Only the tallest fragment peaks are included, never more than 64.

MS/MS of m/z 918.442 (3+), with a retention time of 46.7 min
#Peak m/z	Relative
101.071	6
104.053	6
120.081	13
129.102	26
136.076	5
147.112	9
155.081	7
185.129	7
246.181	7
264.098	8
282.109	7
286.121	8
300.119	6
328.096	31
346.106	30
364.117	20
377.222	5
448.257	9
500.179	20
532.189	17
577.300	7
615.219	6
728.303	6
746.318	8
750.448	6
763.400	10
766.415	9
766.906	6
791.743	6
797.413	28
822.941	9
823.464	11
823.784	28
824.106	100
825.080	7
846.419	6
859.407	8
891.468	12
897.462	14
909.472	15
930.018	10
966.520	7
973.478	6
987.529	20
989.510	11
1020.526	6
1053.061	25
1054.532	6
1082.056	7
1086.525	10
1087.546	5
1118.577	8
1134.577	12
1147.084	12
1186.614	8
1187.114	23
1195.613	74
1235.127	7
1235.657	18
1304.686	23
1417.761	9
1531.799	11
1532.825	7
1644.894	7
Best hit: ESM[Oxidation]PGMMDTILNLGLNEKSVEAMVK (confidence 0.90)
Molecular formula: C115H197N29O40S4; Matched intensity: 55%; Bond coverage: 19 of 24; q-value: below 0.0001; Source protein: Pyruvate, phosphate dikinase (Amuc_1974, B2UNS1); Protein's organism: Akkermansia muciniphila; Order not fixed by the main ion series: E1-S2, T9-I10, G14-L15, E17-K18, S19-V20
Matched peaks:
  147.112 y1
  246.181 y2
  377.222 y3
  448.257 y4
  577.300 y5
  763.400 y7
  1020.526 y9
  1134.577 y10
  1304.686 y12
  1417.761 y13
  1531.799 y14
  766.415 y14^2
  1644.894 y15
  822.941 y15^2
  930.018 y17^2
  987.529 y18^2
  1053.061 y19^2
  1118.577 y20^2
  1147.084 y21^2
  1195.613 y22^2
  797.413 y22^3
  846.419 y23^3
  364.117 b3
  129.102 y1-H2O
  1186.614 y22-H2O^2
  300.119 b3-CH4SO
  346.106 b3-H2O
  500.179 b5-H2O
  155.081 int(PG)
  286.121 int(PGM)
  532.189 int(PGMMD)
  104.053 immonium M
  1187.114 y22-H2O^2 isotope

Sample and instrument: Taxon: Akkermansia muciniphila ATCC BAA-835. Proteins were subjected to digestion with trypsin. Spectra were acquired by HCD fragmentation; the instrument was Orbitrap Exploris 480.